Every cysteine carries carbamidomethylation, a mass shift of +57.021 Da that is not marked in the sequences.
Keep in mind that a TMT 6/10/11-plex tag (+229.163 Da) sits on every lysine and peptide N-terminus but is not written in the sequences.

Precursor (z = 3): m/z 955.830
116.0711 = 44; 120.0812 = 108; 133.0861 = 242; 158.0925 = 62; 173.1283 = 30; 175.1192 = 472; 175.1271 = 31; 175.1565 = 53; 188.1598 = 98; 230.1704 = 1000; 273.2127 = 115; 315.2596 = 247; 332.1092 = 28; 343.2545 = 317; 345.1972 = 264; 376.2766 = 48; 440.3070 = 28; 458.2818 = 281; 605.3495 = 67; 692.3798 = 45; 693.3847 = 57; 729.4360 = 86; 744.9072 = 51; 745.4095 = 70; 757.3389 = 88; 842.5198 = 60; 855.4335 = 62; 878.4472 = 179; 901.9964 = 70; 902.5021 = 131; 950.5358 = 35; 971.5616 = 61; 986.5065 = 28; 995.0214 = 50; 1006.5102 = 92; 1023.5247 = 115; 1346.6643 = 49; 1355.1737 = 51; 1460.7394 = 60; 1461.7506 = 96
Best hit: IDFSADQIEEFKEAFSLFDR
Conf.: probable
Mods: only the fixed ones
Formula: C126[13C]8H199N27[15N]2O40
Monoisotopic mass: 2864.4638 Da
Cleavages seen: 9 of 19
Source protein: Myosin light chain 4 (Myl4, P09541)
Location: 42-61
Observed mass: 2864.468 Da
Fragment ions:
- imm F, 120.0812
- y1-NH3, 158.0925
- y1, 175.1192
- whole tag, 230.1704
- a1, 315.2596
- b1, 343.2545
- b2, 458.2818
- b3, 605.3495
- b4, 692.3798
- y10++, 744.9072
- b5-H2O, 745.4095
- y7, 855.4335
- b6, 878.4472
- b7, 1006.5102

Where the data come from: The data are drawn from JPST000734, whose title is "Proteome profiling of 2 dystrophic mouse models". The sample was taken from Mus musculus. Experimental condition: strain: C57BL/6 background; material: tibialis anterior muscle; health: mixed: healthy and Duchenne muscular dystrophy models; multiplexed genotypes: wild type, mdx, mdx52 (3 mice each); fraction: IEF fraction 18. Proteins were cut into peptides with trypsin. Which instrument and fragmentation? Q Exactive and HCD.